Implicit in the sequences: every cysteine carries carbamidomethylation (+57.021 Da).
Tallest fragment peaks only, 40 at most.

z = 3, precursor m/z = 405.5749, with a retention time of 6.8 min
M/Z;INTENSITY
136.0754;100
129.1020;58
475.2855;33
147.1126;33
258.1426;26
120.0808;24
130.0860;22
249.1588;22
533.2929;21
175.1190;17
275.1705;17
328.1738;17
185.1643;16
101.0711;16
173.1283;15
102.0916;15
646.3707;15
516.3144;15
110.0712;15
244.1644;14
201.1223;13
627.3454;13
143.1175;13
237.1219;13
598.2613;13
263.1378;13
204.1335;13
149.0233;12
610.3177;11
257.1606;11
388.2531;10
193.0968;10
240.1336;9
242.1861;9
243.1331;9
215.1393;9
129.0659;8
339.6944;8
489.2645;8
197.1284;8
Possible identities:
1. KLEQQISIQK	99%
Calculated mass: 1213.7030 Da
Precursor mass error: -0.1 ppm
Cleavages seen: 6 of 9
Neutral mass: 1213.703 Da
Stretches of unproven order: K1-L2, E3-Q5
Peak annotations:
- 101.0711: imm(Q)
- 129.1020: y1-18
- 130.0860: y1-17
- 147.1126: y1
- 242.1861: b2
- 257.1606: y2-18
- 258.1426: y2-17
- 275.1705: y2
- 388.2531: y3
- 475.2855: y4
- 610.3177: b5-17
- 627.3454: b5

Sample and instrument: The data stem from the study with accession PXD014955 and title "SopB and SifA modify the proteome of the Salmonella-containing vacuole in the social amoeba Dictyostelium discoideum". Organisms in this study: Dictyostelium discoideum and Salmonella enterica subsp. enterica serovar Typhimurium str. 14028S. Sample details: fraction: gel slice 2. Enzymatic digestion was performed using trypsin. Fragmentation was carried out by HCD, with Q Exactive as the instrument.